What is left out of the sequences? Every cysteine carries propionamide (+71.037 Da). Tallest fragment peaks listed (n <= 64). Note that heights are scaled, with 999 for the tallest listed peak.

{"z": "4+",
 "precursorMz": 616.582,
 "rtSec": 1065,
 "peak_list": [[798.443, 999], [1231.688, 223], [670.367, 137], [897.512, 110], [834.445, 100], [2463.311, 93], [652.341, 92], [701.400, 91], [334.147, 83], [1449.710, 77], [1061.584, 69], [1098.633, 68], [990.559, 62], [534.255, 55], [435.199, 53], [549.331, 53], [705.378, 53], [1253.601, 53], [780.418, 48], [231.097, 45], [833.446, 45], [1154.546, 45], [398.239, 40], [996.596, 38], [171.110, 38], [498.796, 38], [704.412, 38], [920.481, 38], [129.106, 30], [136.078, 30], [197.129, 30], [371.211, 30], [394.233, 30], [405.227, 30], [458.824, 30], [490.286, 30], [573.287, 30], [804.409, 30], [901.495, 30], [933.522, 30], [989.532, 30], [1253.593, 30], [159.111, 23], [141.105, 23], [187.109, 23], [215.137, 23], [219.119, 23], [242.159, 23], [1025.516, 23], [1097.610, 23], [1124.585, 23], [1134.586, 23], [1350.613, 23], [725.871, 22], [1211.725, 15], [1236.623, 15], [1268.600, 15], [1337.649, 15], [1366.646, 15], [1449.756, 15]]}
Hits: {"VSM[Oxidation]VTKPTYTELTVVPSVRPDK": "very strong"}
Protein: Titin (A0A8P4FY84) | Position in protein: 6173-6194 | Residues whose order the peaks leave open: V1-S2, V4-T5, P7-T10, S17-K22
Labelled peaks: 701.400 y6+ | 798.443 y7+ | 897.512 y8+ | 996.596 y9+ | 498.796 y9++ | 1097.610 y10+ | 901.495 y16++ | 187.109 b2+ | 334.147 b3+ | 534.255 b5+ | 1124.585 b10+ | 1253.601 b11+ | 833.446 b15++ | 490.286 y9-NH3++ | 1449.710 b13-H2O+ | 725.871 b13-NH3++ | 159.111 a2+ | 197.129 int VP | 231.097 int TE | 652.341 int PSVRPD | 136.078 imm(Y)

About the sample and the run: The origin of the sample is Dicentrarchus labrax. Experimental condition: run type: pooled QC. Peptides were generated by digestion with trypsin. Measurements were performed with TripleTOF 5600 as the instrument.